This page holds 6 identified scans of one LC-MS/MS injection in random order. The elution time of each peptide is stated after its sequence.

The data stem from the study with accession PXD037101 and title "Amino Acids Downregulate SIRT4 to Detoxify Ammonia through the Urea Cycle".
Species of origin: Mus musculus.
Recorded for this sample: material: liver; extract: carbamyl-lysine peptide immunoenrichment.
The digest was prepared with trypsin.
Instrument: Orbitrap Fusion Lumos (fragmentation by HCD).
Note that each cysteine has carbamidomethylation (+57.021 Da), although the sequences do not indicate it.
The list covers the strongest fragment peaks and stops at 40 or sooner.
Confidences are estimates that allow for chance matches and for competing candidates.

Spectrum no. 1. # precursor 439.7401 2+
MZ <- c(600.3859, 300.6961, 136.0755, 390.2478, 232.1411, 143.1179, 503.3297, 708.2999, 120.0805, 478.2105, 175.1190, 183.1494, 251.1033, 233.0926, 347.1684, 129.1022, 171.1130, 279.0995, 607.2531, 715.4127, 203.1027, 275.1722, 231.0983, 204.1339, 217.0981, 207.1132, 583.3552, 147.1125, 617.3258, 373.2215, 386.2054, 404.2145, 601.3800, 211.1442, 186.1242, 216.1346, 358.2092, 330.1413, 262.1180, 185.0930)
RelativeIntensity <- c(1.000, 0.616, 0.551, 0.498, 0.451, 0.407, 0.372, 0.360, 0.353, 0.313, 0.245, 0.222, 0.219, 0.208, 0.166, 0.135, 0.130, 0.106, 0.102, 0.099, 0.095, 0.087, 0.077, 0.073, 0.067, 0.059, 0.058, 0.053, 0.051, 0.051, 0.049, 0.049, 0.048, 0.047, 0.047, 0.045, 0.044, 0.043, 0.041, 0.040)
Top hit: YDPISKR (98%)
Annotation:
y5	600.3859
y5++	300.6961
imm. Y	136.0755
y3	390.2478
y4	503.3297
y1	175.1190
PI-CO internal	183.1494
a2	251.1033
b2	279.0995
y6	715.4127
y5-NH3	583.3552
y3-NH3	373.2215
PI internal	211.1442
SK internal	216.1346
y6++	358.2092
tR = 16.5 min

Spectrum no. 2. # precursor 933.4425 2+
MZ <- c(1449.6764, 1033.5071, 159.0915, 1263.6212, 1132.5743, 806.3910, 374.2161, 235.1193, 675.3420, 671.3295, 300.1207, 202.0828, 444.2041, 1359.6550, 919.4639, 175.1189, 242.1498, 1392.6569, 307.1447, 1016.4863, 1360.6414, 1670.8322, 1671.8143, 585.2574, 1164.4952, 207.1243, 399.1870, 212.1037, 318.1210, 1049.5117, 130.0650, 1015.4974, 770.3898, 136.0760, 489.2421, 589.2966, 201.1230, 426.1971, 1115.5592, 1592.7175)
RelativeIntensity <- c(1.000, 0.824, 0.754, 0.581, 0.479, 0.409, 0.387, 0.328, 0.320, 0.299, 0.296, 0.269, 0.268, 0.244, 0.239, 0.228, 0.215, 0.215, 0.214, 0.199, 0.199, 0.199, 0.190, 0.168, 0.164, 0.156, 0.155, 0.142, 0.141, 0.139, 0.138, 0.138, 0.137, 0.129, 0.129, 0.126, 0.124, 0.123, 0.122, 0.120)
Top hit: ESTVGEMVNLMSVDAQR (99%)
Annotation:
y13	1449.6764
y9	1033.5071
y11	1263.6212
y10	1132.5743
y7	806.3910
y3	374.2161
y6	675.3420
b3-H2O	300.1207
y8	919.4639
y1	175.1189
y12	1392.6569
y9-NH3	1016.4863
b6-H2O	585.2574
b4-H2O	399.1870
y9-H2O	1015.4974
y4	489.2421
TV internal	201.1230
y10-NH3	1115.5592
tR = 48.2 min

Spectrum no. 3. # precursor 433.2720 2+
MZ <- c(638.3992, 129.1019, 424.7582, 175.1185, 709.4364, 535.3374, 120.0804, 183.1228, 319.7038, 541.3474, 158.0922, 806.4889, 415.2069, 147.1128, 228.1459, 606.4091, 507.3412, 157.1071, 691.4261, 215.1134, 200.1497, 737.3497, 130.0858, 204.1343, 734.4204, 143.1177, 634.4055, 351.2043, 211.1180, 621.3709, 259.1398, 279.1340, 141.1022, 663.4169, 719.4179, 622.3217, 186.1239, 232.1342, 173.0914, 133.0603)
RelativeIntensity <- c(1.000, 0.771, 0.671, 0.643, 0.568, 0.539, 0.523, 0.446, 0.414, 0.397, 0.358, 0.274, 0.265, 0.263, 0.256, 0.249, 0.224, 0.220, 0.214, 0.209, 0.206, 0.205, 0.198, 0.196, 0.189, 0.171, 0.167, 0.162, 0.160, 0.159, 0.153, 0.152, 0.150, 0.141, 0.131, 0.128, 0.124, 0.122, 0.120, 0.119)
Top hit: RAPPLVGR (99%)
Annotation:
y6	638.3992
p-NH3++	424.7582
y1	175.1185
y7	709.4364
b5	535.3374
y6++	319.7038
y5	541.3474
y1-NH3	158.0922
b2	228.1459
a6	606.4091
a5	507.3412
y1-H2O	157.1071
b7	691.4261
y2-NH3	215.1134
a2	200.1497
b6	634.4055
b2-NH3	211.1180
y6-NH3	621.3709
tR = 17.2 min

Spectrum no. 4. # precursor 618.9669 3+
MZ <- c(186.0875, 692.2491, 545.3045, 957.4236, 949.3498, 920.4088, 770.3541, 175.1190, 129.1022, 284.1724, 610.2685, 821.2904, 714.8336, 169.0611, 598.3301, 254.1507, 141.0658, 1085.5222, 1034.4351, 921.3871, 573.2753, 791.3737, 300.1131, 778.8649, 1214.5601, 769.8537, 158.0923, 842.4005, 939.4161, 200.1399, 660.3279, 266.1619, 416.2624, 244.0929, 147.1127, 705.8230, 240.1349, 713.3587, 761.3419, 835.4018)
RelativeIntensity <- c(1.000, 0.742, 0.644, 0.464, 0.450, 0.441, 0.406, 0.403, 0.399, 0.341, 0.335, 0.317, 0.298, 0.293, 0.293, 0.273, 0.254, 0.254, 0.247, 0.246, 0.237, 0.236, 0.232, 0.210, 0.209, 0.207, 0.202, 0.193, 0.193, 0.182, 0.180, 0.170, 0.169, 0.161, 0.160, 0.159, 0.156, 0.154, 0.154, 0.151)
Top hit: ANIQDVEKDEDGKEHK (99%)
Annotation:
b2	186.0875
y8	957.4236
y1-H2O	129.1022
y2	284.1724
y12++	714.8336
b2-NH3	169.0611
y5	598.3301
y9	1085.5222
y13++	778.8649
y10	1214.5601
y13-H2O++	769.8537
a2	158.0923
y7	842.4005
y8-H2O	939.4161
y2-H2O	266.1619
QD internal	244.0929
y1	147.1127
y12-H2O++	705.8230
y6	713.3587
y14++	835.4018
Likely also present: CREMDEQIR/2 at m/z 618.78, with y1 175.1190, y3 416.2624, y4 545.3045, y5 660.3279, b5 692.2491, y6 791.3737, b6 821.2904, y7 920.4088, b7 949.3498
tR = 17.9 min

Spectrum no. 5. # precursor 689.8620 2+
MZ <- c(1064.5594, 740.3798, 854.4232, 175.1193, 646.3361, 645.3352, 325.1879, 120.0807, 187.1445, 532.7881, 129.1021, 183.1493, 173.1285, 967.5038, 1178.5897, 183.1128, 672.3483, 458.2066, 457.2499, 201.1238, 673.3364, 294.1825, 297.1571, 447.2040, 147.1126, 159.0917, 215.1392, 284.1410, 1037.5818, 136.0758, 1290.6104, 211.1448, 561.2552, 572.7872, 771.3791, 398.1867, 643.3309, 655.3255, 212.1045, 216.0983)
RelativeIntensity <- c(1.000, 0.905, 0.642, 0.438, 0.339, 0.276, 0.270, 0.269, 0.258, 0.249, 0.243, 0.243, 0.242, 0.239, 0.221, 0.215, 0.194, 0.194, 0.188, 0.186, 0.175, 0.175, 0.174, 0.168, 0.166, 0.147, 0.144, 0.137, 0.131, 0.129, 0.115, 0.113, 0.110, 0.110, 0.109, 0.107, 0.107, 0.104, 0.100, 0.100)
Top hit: VTNPINPWYFK (99%)
Annotation:
y8	1064.5594
y5	740.3798
y6	854.4232
NPI internal	325.1879
imm. F	120.0807
y8++	532.7881
y1-H2O	129.1021
PI-CO internal	183.1493
a2	173.1285
y7	967.5038
y9	1178.5897
b2-H2O	183.1128
y3	457.2499
b2	201.1238
y2	294.1825
b3-H2O	297.1571
PWY internal	447.2040
y1	147.1126
imm. W	159.0917
PW internal	284.1410
imm. Y	136.0758
PI internal	211.1448
NPW internal	398.1867
y4	643.3309
NP internal	212.1045
TN internal	216.0983
tR = 43.6 min

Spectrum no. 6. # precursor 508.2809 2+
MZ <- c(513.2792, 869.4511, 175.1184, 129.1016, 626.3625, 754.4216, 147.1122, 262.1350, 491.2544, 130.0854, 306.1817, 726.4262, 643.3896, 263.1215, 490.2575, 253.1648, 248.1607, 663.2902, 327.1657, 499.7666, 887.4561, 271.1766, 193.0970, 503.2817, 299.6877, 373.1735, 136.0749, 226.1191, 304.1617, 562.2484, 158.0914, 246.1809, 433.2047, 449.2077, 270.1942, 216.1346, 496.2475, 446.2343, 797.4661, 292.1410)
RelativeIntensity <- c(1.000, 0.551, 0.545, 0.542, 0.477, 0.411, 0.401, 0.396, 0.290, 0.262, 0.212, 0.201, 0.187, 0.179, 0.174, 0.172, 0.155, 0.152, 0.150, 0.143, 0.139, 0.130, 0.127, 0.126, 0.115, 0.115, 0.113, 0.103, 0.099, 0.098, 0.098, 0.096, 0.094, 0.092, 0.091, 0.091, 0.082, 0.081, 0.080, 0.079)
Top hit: LRQDLQDK (99%)
Annotation:
b4	513.2792
b7	869.4511
y1-H2O	129.1016
b5	626.3625
b6	754.4216
y1	147.1122
y2	262.1350
y1-NH3	130.0854
a6	726.4262
b2-NH3	253.1648
p-NH3++	499.7666
y4	503.2817
y3-NH3	373.1735
b2	270.1942
b4-NH3	496.2475
tR = 14.0 min